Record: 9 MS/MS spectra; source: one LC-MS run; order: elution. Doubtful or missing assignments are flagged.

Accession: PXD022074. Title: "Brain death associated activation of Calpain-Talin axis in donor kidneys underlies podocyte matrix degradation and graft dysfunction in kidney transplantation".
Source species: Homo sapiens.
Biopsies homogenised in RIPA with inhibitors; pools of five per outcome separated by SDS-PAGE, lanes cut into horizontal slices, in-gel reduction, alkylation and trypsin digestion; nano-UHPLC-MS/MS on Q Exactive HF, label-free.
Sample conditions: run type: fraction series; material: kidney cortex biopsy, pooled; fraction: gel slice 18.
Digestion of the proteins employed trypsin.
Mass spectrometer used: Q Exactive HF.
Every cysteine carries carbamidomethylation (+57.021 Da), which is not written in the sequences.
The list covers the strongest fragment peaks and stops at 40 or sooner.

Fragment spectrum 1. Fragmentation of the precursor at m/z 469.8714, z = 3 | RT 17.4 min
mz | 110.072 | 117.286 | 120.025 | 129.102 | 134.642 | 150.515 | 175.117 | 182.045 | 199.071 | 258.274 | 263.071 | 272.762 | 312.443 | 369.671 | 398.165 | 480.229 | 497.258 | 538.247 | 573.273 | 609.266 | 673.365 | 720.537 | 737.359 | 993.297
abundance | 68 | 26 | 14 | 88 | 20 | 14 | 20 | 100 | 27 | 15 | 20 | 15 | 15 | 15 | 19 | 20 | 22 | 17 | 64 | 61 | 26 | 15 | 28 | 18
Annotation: 175.117: y1 +R | 480.229: y4 +AM(+15.99)S | 609.266: y5 +E | 737.359: y6 +K | 573.273: y10^2 | 263.071: b2 +DM(+15.99) | 673.365: y6-CH4SO | 199.071: b2-CH4SO | 110.072: imm H
Match: DM(+15.99)AEAHKEAM(+15.99)SR 0.90
Intensity explained: 45%
Neutral mass: 1406.592 Da

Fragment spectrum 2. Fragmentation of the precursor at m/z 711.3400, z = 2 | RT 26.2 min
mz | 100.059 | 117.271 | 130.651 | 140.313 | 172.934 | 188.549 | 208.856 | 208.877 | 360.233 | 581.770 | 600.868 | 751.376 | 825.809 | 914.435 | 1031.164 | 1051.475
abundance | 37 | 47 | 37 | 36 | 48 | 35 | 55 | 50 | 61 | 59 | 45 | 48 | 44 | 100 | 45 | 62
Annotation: 360.233: y3 +RGK | 751.376: y6 +FED | 914.435: y7 +Y | 1051.475: y8 +H | 581.770: y9-NH3^2
Match: IEQHYFEDRGK 0.90
Intensity explained: 41%
Neutral mass: 1420.665 Da

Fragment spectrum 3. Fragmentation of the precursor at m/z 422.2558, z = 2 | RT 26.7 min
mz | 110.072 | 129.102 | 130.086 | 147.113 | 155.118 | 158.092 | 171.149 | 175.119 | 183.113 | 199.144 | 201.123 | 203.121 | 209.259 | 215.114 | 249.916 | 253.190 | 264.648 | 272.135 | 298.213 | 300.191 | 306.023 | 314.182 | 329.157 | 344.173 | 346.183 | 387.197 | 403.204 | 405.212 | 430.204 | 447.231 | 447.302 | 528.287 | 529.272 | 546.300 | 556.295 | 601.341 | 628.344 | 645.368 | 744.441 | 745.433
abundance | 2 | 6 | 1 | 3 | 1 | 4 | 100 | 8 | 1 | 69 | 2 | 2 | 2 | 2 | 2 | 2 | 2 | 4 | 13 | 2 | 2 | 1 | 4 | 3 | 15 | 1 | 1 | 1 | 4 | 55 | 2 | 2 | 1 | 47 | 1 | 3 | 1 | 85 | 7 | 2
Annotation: 175.119: y1 +R | 346.183: y4 +GGG | 447.231: y5 +T | 546.300: y6 +V | 645.368: y7 +V | 744.441: y8 +V | 199.144: b2 +VV | 298.213: b3 +V | 158.092: y1-NH3 | 215.114: y2-NH3 | 272.135: y3-NH3 | 329.157: y4-NH3 | 430.204: y5-NH3 | 528.287: y6-H2O | 529.272: y6-NH3 | 264.648: y6-H2O^2 | 628.344: y7-NH3 | 314.182: y7-H2O^2 | 171.149: a2 | 183.113: int VT-H2O | 201.123: int VT | 300.191: int VVT
Match: VVVVTGGGR 0.99
Intensity explained: 92%
Neutral mass: 842.497 Da

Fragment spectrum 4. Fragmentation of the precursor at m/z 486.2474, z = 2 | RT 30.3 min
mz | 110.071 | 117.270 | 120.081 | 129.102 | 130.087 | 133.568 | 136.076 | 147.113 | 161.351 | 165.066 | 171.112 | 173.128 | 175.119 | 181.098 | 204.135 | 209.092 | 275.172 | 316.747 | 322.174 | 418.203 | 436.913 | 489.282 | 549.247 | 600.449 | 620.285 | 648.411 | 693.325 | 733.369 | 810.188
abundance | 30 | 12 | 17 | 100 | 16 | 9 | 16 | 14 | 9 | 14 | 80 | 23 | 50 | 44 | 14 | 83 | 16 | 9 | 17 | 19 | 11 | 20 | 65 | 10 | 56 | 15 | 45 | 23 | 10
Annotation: none
Match: no confident match
Neutral mass: 970.480 Da

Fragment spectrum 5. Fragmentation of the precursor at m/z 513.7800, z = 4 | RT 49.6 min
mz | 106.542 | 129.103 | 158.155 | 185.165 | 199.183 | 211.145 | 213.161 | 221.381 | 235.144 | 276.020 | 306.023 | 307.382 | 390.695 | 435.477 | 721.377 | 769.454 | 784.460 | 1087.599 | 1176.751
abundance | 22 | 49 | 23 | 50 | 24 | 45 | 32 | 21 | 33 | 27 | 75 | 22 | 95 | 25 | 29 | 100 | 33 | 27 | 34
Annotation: none
Match: unidentified
Neutral mass: 2051.091 Da

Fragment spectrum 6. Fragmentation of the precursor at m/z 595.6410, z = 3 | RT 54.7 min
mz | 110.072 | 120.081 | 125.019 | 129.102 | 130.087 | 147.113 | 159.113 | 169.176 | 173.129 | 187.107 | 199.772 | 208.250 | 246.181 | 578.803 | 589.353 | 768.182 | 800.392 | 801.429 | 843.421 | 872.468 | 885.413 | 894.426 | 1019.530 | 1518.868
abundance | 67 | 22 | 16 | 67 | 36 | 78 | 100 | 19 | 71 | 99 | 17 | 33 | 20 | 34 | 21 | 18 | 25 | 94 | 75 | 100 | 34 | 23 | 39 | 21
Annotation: none
Match: no confident match
Neutral mass: 1783.901 Da

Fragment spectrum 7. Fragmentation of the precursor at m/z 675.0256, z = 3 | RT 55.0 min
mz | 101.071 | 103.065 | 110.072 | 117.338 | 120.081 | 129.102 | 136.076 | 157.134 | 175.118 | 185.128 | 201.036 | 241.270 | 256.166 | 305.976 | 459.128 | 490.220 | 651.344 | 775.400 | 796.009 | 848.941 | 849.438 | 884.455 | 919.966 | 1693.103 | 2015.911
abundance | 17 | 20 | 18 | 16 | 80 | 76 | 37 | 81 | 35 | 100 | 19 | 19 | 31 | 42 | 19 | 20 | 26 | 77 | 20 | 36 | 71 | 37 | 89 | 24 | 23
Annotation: 175.118: y1 +R | 651.344: y5 | 775.400: y13^2 | 848.941: y14^2 +F | 884.455: y15^2 +A | 919.966: y16^2 +A | 185.128: b2 +LA | 256.166: b3 +A | 157.134: a2 | 101.071: imm Q | 120.081: imm F | 136.076: imm Y | 849.438: y14^2+i
Match: LAAAFAVSRLEQDEYALR 0.90
Intensity explained: 69%
Neutral mass: 2022.055 Da

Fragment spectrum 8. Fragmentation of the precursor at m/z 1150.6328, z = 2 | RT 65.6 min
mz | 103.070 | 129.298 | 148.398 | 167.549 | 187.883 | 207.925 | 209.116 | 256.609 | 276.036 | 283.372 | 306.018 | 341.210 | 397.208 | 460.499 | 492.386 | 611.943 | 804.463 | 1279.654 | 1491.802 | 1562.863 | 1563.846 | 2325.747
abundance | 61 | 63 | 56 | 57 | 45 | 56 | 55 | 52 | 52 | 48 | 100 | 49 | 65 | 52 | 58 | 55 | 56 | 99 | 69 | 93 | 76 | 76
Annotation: 804.463: y8 | 1279.654: y13 | 1491.802: y15 +LV | 1562.863: y16 +A | 397.208: b4
Match: DPLANKVALVTASTDGIGFAIAR 0.60
Neutral mass: 2299.251 Da

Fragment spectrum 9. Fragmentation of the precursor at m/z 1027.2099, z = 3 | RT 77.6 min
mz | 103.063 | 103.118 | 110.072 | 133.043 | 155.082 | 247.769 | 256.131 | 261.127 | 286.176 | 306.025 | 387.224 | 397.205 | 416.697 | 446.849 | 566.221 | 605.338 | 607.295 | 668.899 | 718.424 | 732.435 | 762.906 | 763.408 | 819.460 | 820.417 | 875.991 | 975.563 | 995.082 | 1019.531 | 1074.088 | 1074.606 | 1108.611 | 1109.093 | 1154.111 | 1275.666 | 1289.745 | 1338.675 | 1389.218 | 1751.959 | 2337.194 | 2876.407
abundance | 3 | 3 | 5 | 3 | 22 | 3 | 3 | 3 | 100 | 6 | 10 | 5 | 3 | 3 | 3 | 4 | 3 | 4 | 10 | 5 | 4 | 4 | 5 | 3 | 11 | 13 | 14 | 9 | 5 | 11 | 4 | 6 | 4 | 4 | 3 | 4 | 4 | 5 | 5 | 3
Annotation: 286.176: y3 +PGL | 387.224: y4 +T | 762.906: b14^2 | 819.460: b15^2 +L | 875.991: b16^2 +L | 1074.088: b20^2 | 1154.111: b21^2 +C | 1338.675: b25-NH3^2 | 1389.218: b26-NH3^2 | 155.082: int PG | 256.131: int TPG | 397.205: int PALD | 605.338: int PKEHI | 718.424: int PKEHIL | 110.072: imm H | 133.043: imm C(cam) | 763.408: b14^2+i
Match: DSVPKEHILPSLAHLLPALDCLEGSTPGL 0.90
Intensity explained: 64%
Neutral mass: 3078.608 Da